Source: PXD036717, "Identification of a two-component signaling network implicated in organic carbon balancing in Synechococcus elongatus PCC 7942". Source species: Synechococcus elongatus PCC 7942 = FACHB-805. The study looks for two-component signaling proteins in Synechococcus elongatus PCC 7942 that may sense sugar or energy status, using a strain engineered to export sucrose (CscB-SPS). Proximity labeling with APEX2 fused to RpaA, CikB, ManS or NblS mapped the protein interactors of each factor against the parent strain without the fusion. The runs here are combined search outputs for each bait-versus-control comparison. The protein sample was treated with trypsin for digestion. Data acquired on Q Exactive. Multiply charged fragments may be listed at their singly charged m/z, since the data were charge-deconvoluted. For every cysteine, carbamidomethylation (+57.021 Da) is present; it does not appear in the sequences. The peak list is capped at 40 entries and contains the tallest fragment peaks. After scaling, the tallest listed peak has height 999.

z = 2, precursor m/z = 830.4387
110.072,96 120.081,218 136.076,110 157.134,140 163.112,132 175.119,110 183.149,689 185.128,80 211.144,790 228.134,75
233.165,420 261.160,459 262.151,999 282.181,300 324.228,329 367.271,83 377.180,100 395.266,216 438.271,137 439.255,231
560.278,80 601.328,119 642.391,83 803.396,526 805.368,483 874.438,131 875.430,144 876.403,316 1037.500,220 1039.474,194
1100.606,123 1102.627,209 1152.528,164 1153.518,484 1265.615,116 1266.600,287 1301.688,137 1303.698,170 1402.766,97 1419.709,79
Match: ALPLLN(deam)YAPTTQNSR - 99%
Monoisotopic mass: 1658.8628 Da
Error: +0.0 ppm
Explained intensity: 38%
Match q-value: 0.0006
Protein: Phycobilisome rod-core linker polypeptide (Synpcc7942_2030, Q31LK9)
Organism: Synechococcus elongatus
Marked peaks:
110.072,96[none] 120.081,218[none] 136.076,110[immonium Y] 157.134,140[a2] 163.112,132[none] 175.119,110[y1] 183.149,689[none] 185.128,80[b2] 211.144,790[none] 228.134,75[none]
233.165,420[none] 261.160,459[none] 262.151,999[y2] 282.181,300[b3] 324.228,329[internal LPL] 367.271,83[a4] 377.180,100[none] 395.266,216[b4] 438.271,137[none] 439.255,231[internal PLLN(deam)]
560.278,80[none] 601.328,119[none] 642.391,83[none] 803.396,526[y7] 805.368,483[none] 874.438,131[y8] 875.430,144[none] 876.403,316[none] 1037.500,220[y9] 1039.474,194[none]
1100.606,123[none] 1102.627,209[none] 1152.528,164[y10] 1153.518,484[none] 1265.615,116[y11] 1266.600,287[none] 1301.688,137[none] 1303.698,170[none] 1402.766,97[none] 1419.709,79[none]